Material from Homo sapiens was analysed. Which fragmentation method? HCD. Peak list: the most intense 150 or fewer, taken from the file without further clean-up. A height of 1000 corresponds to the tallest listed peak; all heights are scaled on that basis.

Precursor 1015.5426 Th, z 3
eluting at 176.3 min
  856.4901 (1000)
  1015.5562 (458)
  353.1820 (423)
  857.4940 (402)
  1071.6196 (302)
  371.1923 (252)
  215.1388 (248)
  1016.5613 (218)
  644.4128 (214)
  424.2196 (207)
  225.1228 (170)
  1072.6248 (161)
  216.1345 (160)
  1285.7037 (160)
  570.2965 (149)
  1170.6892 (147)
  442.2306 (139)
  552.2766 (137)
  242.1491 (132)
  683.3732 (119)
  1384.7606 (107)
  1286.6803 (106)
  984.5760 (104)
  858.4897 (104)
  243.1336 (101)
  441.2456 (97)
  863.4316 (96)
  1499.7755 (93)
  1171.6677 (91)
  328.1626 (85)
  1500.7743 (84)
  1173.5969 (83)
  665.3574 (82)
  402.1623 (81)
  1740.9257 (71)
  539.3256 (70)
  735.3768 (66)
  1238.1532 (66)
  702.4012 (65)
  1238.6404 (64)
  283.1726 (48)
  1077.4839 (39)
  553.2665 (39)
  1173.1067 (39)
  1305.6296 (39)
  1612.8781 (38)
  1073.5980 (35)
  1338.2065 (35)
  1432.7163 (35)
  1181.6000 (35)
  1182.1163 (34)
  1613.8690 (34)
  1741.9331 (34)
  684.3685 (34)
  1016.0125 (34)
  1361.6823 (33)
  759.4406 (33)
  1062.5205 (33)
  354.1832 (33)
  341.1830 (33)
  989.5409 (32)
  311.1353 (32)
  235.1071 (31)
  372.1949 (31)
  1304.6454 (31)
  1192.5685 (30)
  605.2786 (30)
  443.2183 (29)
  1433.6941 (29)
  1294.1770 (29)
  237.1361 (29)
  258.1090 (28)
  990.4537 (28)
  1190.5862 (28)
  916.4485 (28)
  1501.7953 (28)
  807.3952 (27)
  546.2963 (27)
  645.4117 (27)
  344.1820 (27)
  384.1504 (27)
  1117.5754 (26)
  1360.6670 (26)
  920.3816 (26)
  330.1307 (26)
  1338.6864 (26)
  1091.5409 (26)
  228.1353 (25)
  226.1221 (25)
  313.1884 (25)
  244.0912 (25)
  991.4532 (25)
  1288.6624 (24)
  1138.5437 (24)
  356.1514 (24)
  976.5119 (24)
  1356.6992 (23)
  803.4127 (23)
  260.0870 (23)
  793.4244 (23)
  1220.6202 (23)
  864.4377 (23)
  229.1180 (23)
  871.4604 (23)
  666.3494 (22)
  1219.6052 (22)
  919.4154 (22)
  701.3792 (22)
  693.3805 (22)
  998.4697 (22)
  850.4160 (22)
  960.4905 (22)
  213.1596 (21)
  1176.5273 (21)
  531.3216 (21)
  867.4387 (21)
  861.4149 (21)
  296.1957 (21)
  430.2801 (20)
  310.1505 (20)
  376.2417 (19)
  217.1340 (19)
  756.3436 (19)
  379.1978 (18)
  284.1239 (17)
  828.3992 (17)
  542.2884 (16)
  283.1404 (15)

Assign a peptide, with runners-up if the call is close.
1. ELQAQIQEQHVQIDVDVSKPDLTAALR (firm, 99%)

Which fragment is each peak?
- a2, 215.1388
- SK internal, 216.1345
- b2-H2O, 225.1228
- VQ internal, 228.1353
- ID internal, 229.1180
- HV internal, 237.1361
- LQ internal, 242.1491
- b2, 243.1336
- QE internal, 258.1090
- LQA internal, 313.1884
- QAQ internal, 328.1626
- DVD internal, 330.1307
- KPD internal, 341.1830
- b3-H2O, 353.1820
- b3-H2O iso1, 354.1832
- b3, 371.1923
- b3 iso1, 372.1949
- b4-H2O, 424.2196
- y4, 430.2801
- LQAQ internal, 441.2456
- b4, 442.2306
- y5, 531.3216
- a5, 542.2884
- b5-H2O, 552.2766
- b5-NH3, 553.2665
- b5, 570.2965
- y6, 644.4128
- y6 iso1, 645.4117
- b6-H2O, 665.3574
- b6-NH3, 666.3494
- b6, 683.3732
- y7, 759.4406
- b7-H2O, 793.4244
- y8, 856.4901
- y8 iso1, 857.4940
- y8 iso2, 858.4897
- b15-H2O++, 871.4604
- y9, 984.5760
- y10, 1071.6196
- y10 iso1, 1072.6248
- y20++, 1117.5754
- y11, 1170.6892
- y21-NH3++, 1173.1067
- y21++, 1181.6000
- b21-NH3++, 1192.5685
- y22++, 1238.1532
- y12, 1285.7037
- b11, 1304.6454
- y13, 1384.7606
- b12, 1432.7163
- y14, 1499.7755
- y14 iso1, 1500.7743
- y15, 1612.8781
- y15 iso1, 1613.8690
- y16, 1740.9257
- y16 iso1, 1741.9331

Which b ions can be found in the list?
b2, b3, b4, b5, b6, b11 and b12.